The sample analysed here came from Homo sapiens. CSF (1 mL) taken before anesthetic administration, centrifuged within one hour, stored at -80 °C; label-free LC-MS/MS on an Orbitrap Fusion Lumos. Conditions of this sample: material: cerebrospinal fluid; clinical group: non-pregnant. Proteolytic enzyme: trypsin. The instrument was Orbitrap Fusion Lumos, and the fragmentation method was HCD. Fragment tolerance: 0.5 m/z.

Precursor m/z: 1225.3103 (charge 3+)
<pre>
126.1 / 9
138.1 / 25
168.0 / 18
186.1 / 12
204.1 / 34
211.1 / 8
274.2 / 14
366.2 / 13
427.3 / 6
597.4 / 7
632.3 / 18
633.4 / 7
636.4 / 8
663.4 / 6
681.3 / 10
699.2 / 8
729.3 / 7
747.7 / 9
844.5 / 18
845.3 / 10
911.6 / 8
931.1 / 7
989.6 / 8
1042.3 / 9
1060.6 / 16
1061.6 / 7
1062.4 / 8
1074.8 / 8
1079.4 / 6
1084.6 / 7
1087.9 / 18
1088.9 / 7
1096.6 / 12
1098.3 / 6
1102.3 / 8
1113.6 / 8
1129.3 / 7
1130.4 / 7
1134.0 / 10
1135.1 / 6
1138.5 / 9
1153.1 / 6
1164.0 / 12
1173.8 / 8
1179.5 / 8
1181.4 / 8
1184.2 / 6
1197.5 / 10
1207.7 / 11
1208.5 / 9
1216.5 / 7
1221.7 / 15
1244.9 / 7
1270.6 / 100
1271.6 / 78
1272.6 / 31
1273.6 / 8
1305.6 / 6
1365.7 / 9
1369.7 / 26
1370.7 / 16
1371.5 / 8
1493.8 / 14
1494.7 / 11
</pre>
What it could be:
* STTDNDIALLHLAQPATLSQTIVPICLPDSGLAER (0.90)
Modified residues: none | Monoisotopic mass: 3672.9033 Da | Error: +1.6 ppm | Bond coverage: 9 of 34 | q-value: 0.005 | Species: Homo sapiens
Peak identities:
<pre>
126.1 / 9 = ?
138.1 / 25 = ?
168.0 / 18 = ?
186.1 / 12 = ?
204.1 / 34 = ?
211.1 / 8 = ?
274.2 / 14 = ?
366.2 / 13 = ?
427.3 / 6 = ?
597.4 / 7 = ?
632.3 / 18 = y6
633.4 / 7 = y6 M+1
636.4 / 8 = ?
663.4 / 6 = ?
681.3 / 10 = ?
699.2 / 8 = ?
729.3 / 7 = ?
747.7 / 9 = b14²⁺
844.5 / 18 = y8
845.3 / 10 = y8 M+1
911.6 / 8 = ?
931.1 / 7 = ?
989.6 / 8 = ?
1042.3 / 9 = ?
1060.6 / 16 = y10
1061.6 / 7 = y10 M+1
1062.4 / 8 = ?
1074.8 / 8 = ?
1079.4 / 6 = ?
1084.6 / 7 = ?
1087.9 / 18 = ?
1088.9 / 7 = ?
1096.6 / 12 = b21²⁺
1098.3 / 6 = ?
1102.3 / 8 = ?
1113.6 / 8 = ?
1129.3 / 7 = ?
1130.4 / 7 = ?
1134.0 / 10 = ?
1135.1 / 6 = ?
1138.5 / 9 = ?
1153.1 / 6 = b22²⁺
1164.0 / 12 = ?
1173.8 / 8 = y11
1179.5 / 8 = ?
1181.4 / 8 = ?
1184.2 / 6 = ?
1197.5 / 10 = ?
1207.7 / 11 = ?
1208.5 / 9 = ?
1216.5 / 7 = ?
1221.7 / 15 = ?
1244.9 / 7 = ?
1270.6 / 100 = y12
1271.6 / 78 = y12 M+1
1272.6 / 31 = ?
1273.6 / 8 = ?
1305.6 / 6 = ?
1365.7 / 9 = b13
1369.7 / 26 = y13
1370.7 / 16 = y13 M+1
1371.5 / 8 = ?
1493.8 / 14 = b14
1494.7 / 11 = b14 M+1
</pre>